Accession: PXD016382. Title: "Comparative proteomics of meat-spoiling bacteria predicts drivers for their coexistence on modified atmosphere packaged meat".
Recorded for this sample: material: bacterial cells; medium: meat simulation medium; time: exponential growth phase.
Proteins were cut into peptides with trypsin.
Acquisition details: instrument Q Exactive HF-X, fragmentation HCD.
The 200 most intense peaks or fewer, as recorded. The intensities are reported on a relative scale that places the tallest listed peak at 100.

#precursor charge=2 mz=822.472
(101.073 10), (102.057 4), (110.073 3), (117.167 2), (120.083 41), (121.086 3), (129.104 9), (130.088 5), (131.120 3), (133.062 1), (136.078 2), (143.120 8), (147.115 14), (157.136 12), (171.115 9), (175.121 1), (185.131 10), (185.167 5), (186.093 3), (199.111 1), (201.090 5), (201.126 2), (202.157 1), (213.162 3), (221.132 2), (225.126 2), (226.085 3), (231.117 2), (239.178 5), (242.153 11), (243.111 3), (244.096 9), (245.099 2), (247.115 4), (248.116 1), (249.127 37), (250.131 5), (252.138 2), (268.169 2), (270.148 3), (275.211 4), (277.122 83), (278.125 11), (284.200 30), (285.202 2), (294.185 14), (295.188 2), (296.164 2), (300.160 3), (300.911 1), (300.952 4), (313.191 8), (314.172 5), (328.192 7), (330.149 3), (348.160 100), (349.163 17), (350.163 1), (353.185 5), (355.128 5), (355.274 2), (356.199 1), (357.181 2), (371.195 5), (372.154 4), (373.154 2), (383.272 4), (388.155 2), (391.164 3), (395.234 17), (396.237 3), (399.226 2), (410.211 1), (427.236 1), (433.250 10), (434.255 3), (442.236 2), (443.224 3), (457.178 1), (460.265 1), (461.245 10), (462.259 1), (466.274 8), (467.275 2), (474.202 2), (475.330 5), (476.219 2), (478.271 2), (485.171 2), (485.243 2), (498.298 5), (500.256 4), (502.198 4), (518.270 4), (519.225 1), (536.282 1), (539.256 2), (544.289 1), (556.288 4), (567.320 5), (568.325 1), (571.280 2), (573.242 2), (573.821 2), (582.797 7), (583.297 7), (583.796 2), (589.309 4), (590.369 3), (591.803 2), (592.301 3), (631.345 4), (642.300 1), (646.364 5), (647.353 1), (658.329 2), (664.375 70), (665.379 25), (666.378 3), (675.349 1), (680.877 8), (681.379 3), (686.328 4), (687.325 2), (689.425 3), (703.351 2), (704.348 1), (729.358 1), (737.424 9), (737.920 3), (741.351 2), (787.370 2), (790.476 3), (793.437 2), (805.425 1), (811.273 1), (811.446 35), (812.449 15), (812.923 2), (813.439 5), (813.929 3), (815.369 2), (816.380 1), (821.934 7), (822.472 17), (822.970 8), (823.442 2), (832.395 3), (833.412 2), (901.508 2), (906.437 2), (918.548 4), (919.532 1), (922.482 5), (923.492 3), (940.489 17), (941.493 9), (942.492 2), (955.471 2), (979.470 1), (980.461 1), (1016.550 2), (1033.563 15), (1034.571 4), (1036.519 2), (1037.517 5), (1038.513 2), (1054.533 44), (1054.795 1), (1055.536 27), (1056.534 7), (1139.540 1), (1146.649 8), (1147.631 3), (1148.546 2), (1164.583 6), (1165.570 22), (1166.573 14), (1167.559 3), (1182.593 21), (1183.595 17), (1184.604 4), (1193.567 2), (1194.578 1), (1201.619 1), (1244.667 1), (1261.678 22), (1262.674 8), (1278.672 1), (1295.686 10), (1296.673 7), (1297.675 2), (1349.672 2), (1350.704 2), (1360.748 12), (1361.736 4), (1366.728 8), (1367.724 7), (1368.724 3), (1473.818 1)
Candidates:
  GIIVDIDQTVDSIKK: 0.99
Matched intensity: 17%
Protein match: Cell division protein FtsA (ftsA, A0AAW9K7F0)
Position in protein: 45-59
Protein's organism: Carnobacterium maltaromaticum
Neutral mass: 1642.929 Da
Residues whose order the peaks leave open: G1-I2, D7-Q8, V10-D11, S12-I13
Ions assigned:
  101.07 Q immonium
  129.10 y(1)-H2O
  130.09 y(1)-NH3
  143.12 a(2)
  147.12 y(1)
  171.12 b(2)
  275.21 y(2)
  284.20 b(3)
  285.20 b(3) 13C
  355.27 a(4)
  383.27 b(4)
  475.33 y(4)
  498.30 b(5)
  631.35 y(11)^2
  680.88 y(12)^2
  681.38 y(12)^2 13C
  689.43 y(6)
  737.42 y(13)^2
  737.92 y(13)^2 13C
  790.48 y(7)
  822.47 parent^2
  822.97 parent^2 13C
  901.51 y(8)-NH3
  1033.56 y(9)
  1034.57 y(9) 13C
  1146.65 y(10)
  1261.68 y(11)
  1262.67 y(11) 13C
  1360.75 y(12)
Probably co-isolated: FEALQNEFPTATFK, charge 2, m/z 821.92; its peaks: b(2) 277.12, y(2) 294.19, b(3) 348.16, y(3) 395.23, b(4) 461.25, y(4) 466.27, y(5) 567.32, b(5) 589.31, y(6) 664.38, b(6) 703.35, y(7) 811.45, b(7) 832.40, y(8) 940.49, b(8) 979.47, y(9) 1054.53, y(10) 1182.59, y(11) 1295.69